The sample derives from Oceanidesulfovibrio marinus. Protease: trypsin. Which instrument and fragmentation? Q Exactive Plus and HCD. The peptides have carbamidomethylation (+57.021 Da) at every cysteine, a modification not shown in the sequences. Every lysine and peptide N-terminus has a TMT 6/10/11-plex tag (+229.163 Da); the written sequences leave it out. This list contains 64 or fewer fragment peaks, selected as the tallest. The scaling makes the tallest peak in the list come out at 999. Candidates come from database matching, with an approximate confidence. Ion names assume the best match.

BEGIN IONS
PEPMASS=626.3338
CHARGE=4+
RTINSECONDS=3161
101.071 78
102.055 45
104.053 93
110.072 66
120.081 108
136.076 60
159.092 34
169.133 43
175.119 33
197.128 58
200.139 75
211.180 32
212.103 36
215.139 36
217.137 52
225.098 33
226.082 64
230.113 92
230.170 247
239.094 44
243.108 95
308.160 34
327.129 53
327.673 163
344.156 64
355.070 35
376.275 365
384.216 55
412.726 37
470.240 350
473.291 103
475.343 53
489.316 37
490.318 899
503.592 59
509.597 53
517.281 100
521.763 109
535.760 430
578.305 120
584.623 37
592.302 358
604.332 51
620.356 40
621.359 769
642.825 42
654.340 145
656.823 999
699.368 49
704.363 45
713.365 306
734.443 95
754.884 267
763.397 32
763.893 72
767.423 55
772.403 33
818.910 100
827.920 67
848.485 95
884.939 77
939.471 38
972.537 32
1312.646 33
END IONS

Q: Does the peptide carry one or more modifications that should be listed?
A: No.

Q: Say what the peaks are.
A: 376.28: y1+; 490.32: y2+; 621.36: y3+; 734.44: y4+; 848.49: y5+; 517.28: b3+; 654.34: b4+; 327.67: b4++; 767.42: b5+; 384.22: b5++; 412.73: b6++; 939.47: b7+; 470.24: b7++; 535.76: b8++; 592.30: b9++; 1312.65: b10+; 656.82: b10++; 713.37: b11++; 763.89: b12++; 827.92: b13++; 884.94: b14++; 473.29: y2-NH3+; 604.33: y3-NH3+; 704.36: b11-H2O++; 754.88: b12-H2O++; 818.91: b13-H2O++; 197.13: int(LT-H2O); 212.10: int(TQ-H2O); 215.14: int(LT); 230.11: int(TQ); 243.11: int(QN); 344.16: int(TQN); 101.07: imm Q; 102.06: imm E; 104.05: imm M; 110.07: imm H; 230.17: whole tag

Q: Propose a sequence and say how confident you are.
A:
- ATDHIGDMIELTQNLMNK: near certain

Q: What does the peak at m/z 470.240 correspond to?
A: Peak m/z 470.240 -> b7++: the first 7 residues (ATDHIGD), charge 2+.

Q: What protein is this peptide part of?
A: Cysteine--tRNA ligase (cysS, A0ABX6NER0), residues 113 to 130.

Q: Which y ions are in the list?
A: y1, y2, y3, y4 and y5.